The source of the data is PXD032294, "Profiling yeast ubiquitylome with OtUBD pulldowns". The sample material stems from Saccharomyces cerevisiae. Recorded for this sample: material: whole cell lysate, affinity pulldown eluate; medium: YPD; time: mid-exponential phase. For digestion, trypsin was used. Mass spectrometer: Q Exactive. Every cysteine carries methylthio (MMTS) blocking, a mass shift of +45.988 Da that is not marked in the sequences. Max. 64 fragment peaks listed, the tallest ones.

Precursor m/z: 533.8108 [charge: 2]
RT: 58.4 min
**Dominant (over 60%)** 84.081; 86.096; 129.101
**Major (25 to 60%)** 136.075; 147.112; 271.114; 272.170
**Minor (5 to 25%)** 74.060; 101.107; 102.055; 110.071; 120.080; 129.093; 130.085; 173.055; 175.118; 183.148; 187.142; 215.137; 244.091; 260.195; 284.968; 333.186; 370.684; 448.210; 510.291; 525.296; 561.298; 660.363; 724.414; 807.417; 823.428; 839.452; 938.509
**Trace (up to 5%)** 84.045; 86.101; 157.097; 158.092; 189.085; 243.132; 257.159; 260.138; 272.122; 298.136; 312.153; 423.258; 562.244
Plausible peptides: {"KVDTISYIK": 0.99}
Chemical formula: C49H83N11O15 | Monoisotopic mass: 1065.6070 Da | Share of listed intensity explained: 58% | Bond coverage: 7 of 8 | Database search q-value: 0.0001 | Protein: Uncharacterized protein RSN1 (RSN1, Q03516) | Position in protein: 301-309 | Protein's organism: Saccharomyces cerevisiae | Observed mass: 1065.607 Da
Annotation:
74.060	immonium T
84.081	immonium K-NH3
86.096	immonium L/I
101.107	a1
129.101	y1-H2O
130.085	y1-NH3
136.075	immonium Y
147.112	y1
260.195	y2
423.258	y3
510.291	y4
525.296	prec-NH3++
724.414	y6
807.417	b7
839.452	y7
938.509	y8